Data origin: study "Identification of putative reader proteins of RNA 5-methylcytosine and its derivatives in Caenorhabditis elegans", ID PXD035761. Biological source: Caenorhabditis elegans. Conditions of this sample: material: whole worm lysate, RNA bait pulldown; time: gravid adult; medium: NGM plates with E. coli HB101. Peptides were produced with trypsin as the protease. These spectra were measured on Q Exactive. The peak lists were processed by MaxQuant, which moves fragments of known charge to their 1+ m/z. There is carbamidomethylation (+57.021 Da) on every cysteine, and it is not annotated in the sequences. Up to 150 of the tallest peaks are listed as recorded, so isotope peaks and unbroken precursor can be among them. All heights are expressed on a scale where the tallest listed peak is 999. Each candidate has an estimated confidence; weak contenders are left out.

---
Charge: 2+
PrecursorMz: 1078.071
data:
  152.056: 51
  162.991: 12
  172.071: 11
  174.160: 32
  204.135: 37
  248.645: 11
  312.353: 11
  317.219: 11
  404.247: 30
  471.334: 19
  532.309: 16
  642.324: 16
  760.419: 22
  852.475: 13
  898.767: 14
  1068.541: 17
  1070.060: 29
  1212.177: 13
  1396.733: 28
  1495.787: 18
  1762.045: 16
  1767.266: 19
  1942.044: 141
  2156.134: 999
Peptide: VDGNRVPITDNTIVEQSLGK
Confidence in the match: 90%
Modified residues: none
Formula: C91H155N27O33
Explained intensity: 7%
Bonds covered: 5 of 19
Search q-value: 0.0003
From protein: Large ribosomal subunit protein uL30 (rpl-7, O01802)
Protein's organism: Caenorhabditis elegans
Measured neutral mass: 2154.127 Da
Marked peaks:
  204.135 y2
  317.219 y3
  404.247 y4
  532.309 y5
  760.419 y7